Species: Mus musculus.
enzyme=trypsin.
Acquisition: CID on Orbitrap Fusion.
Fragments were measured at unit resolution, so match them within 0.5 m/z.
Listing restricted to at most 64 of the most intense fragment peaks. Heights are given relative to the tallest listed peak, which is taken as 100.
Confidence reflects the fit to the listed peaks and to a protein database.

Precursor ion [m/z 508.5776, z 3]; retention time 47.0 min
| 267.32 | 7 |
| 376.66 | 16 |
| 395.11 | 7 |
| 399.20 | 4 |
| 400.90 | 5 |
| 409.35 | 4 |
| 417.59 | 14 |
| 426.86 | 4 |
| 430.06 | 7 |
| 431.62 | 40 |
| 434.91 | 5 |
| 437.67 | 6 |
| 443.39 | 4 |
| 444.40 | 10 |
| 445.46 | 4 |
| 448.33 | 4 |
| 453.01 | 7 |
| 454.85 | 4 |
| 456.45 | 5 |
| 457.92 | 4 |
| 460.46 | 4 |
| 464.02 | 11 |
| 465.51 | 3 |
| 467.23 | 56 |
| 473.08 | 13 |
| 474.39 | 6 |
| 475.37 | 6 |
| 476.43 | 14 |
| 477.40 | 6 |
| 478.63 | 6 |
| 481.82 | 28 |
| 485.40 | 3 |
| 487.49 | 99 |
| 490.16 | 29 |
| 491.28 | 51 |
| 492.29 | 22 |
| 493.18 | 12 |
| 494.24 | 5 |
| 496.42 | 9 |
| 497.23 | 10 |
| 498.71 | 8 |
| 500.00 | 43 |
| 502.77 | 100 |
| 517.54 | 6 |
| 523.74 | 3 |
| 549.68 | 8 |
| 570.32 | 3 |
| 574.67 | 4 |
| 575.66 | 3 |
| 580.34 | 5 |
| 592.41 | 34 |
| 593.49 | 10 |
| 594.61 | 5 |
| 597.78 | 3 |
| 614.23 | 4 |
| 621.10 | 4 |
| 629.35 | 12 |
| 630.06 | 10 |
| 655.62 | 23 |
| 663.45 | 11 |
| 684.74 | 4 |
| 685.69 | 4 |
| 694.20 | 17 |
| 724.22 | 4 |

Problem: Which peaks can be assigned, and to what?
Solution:
* 491.28 = y2 +DK[TMT6plex]
* 592.41 = y3 +T
* 663.45 = y4 +A
* 629.35 = y8++
* 694.20 = y9++ +E
* 431.62 = b6++
* 502.77 = p-H2O+++
* 492.29 = y2 13C
* 593.49 = y3 13C

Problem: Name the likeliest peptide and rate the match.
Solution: {"HEYFM[Oxidation]HATDK[TMT6plex]": "99%"}